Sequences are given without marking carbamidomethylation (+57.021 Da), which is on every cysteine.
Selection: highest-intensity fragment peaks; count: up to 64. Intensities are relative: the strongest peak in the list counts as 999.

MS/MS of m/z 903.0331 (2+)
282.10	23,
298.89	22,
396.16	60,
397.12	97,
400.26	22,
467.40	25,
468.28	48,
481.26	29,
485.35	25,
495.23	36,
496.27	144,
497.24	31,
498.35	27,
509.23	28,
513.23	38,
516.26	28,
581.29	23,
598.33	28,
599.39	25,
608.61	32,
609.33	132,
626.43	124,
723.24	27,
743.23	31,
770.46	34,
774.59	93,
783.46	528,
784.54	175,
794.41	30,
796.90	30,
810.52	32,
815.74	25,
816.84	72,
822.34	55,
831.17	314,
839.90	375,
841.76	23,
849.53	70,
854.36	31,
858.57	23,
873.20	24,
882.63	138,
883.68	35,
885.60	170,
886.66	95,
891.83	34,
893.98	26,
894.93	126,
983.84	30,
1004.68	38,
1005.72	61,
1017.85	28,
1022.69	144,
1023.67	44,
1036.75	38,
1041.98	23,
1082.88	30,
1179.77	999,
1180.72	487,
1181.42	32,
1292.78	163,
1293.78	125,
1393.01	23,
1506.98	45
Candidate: QGIDVLPSLVPGIDIIR (confidence 0.99)
PTMs: none | Theoretical neutral mass: 1804.0458 Da | Intensity explained: 64% | Backbone bonds with an ion: 8 of 16 | Protein: SET domain-containing protein (Tb03.27F10.660, Q57WW4) | Species: Trypanosoma brucei | Order not shown by the fragments: Q1-I3, D4-V5, P11-I13, D14-R17
Ion assignments:
397.12: b4-NH3
485.35: a5
496.27: b5-NH3
497.24: b5-NH3 13C
513.23: b5
516.26: y4
598.33: a6
609.33: b6-NH3
626.43: b6
783.46: y7
784.54: y7 13C
810.52: b8
882.63: y8
883.68: y8 13C
894.93: precursor-NH3++
1004.68: b10-H2O
1005.72: b10-NH3
1022.69: b10
1023.67: b10 13C
1082.88: y10
1179.77: y11
1180.72: y11 13C
1292.78: y12
1293.78: y12 13C
1506.98: y14

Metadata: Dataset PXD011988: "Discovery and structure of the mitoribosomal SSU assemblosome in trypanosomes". Sample species: Trypanosoma brucei brucei TREU927. Recorded for this sample: strain: TREU927; material: affinity-purified mitoribosomal small subunit assembly intermediate. Enzyme used for proteolysis: trypsin. Acquired on LTQ Orbitrap Elite. Fragment tolerance: 0.5 m/z.